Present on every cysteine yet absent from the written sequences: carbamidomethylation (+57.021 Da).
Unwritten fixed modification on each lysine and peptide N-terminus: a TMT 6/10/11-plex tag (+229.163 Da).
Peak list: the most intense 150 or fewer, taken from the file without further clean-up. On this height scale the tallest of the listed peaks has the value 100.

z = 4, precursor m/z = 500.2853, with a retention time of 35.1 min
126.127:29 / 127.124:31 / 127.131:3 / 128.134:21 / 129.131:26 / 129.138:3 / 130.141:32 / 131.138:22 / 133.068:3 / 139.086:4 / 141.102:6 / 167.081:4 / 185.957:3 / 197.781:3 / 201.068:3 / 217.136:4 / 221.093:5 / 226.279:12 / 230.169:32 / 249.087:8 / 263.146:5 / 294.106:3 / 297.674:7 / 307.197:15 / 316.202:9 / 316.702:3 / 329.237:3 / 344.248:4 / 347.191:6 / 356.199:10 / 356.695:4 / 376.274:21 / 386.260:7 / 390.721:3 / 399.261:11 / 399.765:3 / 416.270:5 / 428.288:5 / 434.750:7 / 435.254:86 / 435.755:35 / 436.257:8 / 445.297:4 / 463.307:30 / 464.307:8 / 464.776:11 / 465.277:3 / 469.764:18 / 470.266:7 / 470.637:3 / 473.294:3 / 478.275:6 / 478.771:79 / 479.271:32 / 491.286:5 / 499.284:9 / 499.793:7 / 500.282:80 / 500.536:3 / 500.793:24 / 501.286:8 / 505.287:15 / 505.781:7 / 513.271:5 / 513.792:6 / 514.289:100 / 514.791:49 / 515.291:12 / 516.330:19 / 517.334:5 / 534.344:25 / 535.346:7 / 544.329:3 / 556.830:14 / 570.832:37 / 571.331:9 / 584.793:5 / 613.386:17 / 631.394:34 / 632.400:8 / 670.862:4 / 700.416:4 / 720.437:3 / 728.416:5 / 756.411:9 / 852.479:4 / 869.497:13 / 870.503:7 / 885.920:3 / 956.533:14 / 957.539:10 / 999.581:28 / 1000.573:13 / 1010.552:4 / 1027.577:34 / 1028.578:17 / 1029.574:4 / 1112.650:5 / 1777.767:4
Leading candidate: not identified

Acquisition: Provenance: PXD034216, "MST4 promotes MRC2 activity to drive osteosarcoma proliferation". The material is from Homo sapiens. Sample conditions: strain: SaOS-2; material: osteosarcoma cells; tmt mix: MST4 overexpression and empty vector control, three replicates each. The sample was digested using trypsin. Instrument: Orbitrap Fusion; fragmentation: HCD.